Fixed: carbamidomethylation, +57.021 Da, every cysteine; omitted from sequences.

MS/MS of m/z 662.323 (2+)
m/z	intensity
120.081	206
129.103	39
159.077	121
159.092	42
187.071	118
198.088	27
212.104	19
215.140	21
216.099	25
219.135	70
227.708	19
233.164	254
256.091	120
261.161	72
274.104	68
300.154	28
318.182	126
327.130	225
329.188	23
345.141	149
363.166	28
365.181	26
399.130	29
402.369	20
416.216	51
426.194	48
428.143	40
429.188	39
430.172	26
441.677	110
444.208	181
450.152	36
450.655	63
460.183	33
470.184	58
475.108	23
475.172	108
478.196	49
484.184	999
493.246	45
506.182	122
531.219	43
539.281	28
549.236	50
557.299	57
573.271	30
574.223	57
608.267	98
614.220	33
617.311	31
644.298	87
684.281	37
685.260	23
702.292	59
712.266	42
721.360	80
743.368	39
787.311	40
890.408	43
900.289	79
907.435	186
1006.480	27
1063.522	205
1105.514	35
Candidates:
1. DASAVLADFNTLS (confident, 99%)
Mods: none; Elemental formula: C57H90N14O22; Calculated monoisotopic mass: 1322.6354 Da; Explained intensity: 30%; Bonds covered: 7 of 12; Termini: one end was not made by the enzyme
What each peak is:
ion	m/z
immonium F	120.081
a2	159.077
b2	187.071
y2	219.135
b3-H2O	256.091
b3	274.104
int. LAD	300.154
b4-H2O	327.130
b4	345.141
int. FNT	363.166
y4-H2O	416.216
b5-H2O	426.194
b5	444.208
int. DFNT	478.196
b6-H2O	539.281
b6	557.299
b8	743.368
b11	1105.514

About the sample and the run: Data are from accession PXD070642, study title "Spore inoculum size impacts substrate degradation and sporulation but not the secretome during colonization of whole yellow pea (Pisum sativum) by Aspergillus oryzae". The study's record names Lathyrus oleraceus and Aspergillus oryzae RIB40. Sample details: material: aqueous extract of colonized pea; time: 7 days; medium: whole yellow pea (solid-state fermentation). Protease: trypsin. Source instrument: Orbitrap Exploris 480.